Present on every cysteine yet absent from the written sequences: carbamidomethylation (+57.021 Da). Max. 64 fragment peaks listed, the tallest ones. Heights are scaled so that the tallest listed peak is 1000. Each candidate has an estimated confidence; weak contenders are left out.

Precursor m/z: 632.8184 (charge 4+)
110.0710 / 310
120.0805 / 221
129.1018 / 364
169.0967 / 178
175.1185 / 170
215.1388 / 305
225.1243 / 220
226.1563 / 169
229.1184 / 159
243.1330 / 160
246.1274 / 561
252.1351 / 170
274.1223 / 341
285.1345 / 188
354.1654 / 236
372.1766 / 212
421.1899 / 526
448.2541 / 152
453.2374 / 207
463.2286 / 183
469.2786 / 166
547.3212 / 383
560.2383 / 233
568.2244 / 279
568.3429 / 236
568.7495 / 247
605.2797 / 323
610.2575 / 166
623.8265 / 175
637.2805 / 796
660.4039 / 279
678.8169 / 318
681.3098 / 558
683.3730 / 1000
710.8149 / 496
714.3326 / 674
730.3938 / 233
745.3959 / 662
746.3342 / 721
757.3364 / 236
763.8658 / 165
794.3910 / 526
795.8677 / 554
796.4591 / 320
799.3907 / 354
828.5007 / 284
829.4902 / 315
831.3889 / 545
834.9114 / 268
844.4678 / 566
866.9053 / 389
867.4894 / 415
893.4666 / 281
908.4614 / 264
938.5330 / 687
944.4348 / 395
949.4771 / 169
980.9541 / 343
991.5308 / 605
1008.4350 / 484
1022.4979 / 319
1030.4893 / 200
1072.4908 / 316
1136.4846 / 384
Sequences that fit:
  KPTAAVDLAAVAFHQGGHFM[Oxidation]SNSR - near certain
Elemental formula: C110H170N34O33S | Mass error: +2.2 ppm | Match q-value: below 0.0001 | Protein match: Activating signal cointegrator 1 complex subunit 3 family 1 ASCC3L1, putative (TGME49_223390, S8G5E6) | Residues the ladder does not order: K1-P2, T3-A5, G16-H18, S21-S23
Peak assignments: 110.0710 -> H immonium, 120.0805 -> F immonium, 175.1185 -> y1, 226.1563 -> b2, 229.1184 -> internal DL, 285.1345 -> internal FH, 463.2286 -> y4, 469.2786 -> b5, 560.2383 -> y10-NH3^2, 568.3429 -> b6, 568.7495 -> y10^2, 605.2797 -> y11-CH4SO^2, 610.2575 -> y5, 637.2805 -> y11^2, 678.8169 -> y12-CH4SO^2, 683.3730 -> b7, 710.8149 -> y12^2, 714.3326 -> y13-CH4SO^2, 746.3342 -> y13^2, 757.3364 -> y6, 763.8658 -> y14-CH4SO^2, 795.8677 -> y14^2, 796.4591 -> b8, 799.3907 -> y15-CH4SO^2, 831.3889 -> y15^2, 834.9114 -> y16-CH4SO^2, 866.9053 -> y16^2, 867.4894 -> b9, 938.5330 -> b10, 944.4348 -> y9-CH4SO, 980.9541 -> y18^2, 1008.4350 -> y9, 1030.4893 -> y19^2, 1072.4908 -> y10-CH4SO, 1136.4846 -> y10
Probable second peptide in the scan: TSVWHDPNEPAIVSVSR, charge 3, m/z 631.99; its peaks: 448.2541 -> y4, 547.3212 -> y5, 660.4039 -> y6, 828.5007 -> y8

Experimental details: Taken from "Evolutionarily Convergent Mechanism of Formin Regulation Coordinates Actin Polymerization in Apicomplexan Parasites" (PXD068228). Organism of origin: Toxoplasma gondii ME49. Experimental condition: strain: ME49; extract: in-gel tryptic digest. Protease used: trypsin. The instrument was Orbitrap Eclipse.